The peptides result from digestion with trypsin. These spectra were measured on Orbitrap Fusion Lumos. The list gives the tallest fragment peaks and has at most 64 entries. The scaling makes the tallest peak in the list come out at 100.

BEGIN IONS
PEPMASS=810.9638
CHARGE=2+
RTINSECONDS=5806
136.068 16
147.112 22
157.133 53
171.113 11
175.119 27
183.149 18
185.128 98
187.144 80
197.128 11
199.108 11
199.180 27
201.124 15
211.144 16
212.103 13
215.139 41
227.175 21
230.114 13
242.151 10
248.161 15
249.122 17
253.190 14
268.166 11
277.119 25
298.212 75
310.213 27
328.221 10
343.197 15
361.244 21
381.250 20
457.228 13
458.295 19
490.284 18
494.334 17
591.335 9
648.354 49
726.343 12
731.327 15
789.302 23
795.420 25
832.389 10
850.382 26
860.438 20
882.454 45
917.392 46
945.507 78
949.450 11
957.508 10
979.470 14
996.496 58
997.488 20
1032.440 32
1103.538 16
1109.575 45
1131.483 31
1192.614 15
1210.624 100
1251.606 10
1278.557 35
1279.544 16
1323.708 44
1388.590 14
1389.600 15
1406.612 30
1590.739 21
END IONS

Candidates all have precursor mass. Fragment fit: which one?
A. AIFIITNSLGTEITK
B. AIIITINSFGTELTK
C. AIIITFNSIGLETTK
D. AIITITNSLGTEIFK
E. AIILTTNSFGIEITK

Which one? B, AIIITINSFGTELTK. b and y ion matches: 7 for A, 14 for B, 9 for C, 5 for D and 9 for E.

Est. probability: 99%
Explained peaks: 147.11 = y1 +K; 248.16 = y2 +T; 361.24 = y3 +L; 490.28 = y4 +E; 591.34 = y5 +T; 648.35 = y6 +G; 795.42 = y7 +F; 882.45 = y8 +S; 996.50 = y9 +N; 1109.58 = y10 +I; 1210.62 = y11 +T; 1323.71 = y12 +I; 185.13 = b2 +AI; 298.21 = b3 +I; 979.47 = y9-17; 1192.61 = y11-18; 494.33 = b5-18; 157.13 = a2; 187.14 = internal IT-28; 197.13 = internal IT-18; 199.18 = internal II-28; 215.14 = internal IT; 227.18 = internal II; 310.21 = internal IIT-18; 328.22 = internal IIT